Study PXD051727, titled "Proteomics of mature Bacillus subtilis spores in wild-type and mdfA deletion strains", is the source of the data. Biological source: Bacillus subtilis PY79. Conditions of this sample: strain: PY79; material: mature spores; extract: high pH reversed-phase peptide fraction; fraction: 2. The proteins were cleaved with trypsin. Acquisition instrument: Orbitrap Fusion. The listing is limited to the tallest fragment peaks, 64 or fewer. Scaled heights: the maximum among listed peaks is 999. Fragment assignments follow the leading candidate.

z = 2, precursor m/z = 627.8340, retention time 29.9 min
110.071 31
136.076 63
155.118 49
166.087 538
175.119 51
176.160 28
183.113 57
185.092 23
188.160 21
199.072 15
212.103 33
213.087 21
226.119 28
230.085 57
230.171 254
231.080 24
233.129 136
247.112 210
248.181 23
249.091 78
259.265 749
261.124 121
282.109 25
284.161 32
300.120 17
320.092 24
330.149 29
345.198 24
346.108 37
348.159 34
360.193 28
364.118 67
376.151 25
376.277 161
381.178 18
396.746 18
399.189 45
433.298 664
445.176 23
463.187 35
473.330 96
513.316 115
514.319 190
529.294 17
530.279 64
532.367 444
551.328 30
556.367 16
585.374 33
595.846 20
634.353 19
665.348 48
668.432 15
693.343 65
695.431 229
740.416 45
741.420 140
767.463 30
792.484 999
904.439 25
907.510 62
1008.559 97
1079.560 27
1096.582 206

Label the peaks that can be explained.
y1 +K[TMT6plex] 376.28
y2 +G 433.30
y3 +V 532.37
y4 +Y 695.43
y5 +P 792.48
y5++ 396.75
y6 +D 907.51
y7 +T 1008.56
b2 +VM[Oxidation] 247.11
b3 +T 348.16
b4 +D 463.19
b2-CH4SO 183.11
b3-CH4SO 284.16
b3-H2O 330.15
b4-CH4SO 399.19
b4-H2O 445.18
int(DP-CO) 185.09
int(DP) 213.09
int(M[Oxidation]T-H2O) 231.08
int(PY-CO) 233.13
int(M[Oxidation]T) 249.09
int(PY) 261.12
int(M[Oxidation]TD-H2O) 346.11
int(PYV) 360.19
int(M[Oxidation]TD) 364.12
int(DPY) 376.15
imm. Y 136.08
tag ion 230.17

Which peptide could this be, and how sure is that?
VM[Oxidation]TDPYVGK[TMT6plex] (99%)

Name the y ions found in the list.
y1, y2, y3, y4, y5, y6 and y7.

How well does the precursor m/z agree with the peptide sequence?
The calculated m/z equals 627.8337; accordingly, the error equals +0.5 ppm.

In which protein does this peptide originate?
Elongation factor G (fusA, P80868), residues 315 to 323.

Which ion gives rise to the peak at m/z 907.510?
At m/z 907.510: y6, corresponding to the last 6 residues (DPYVGK), charge 1+.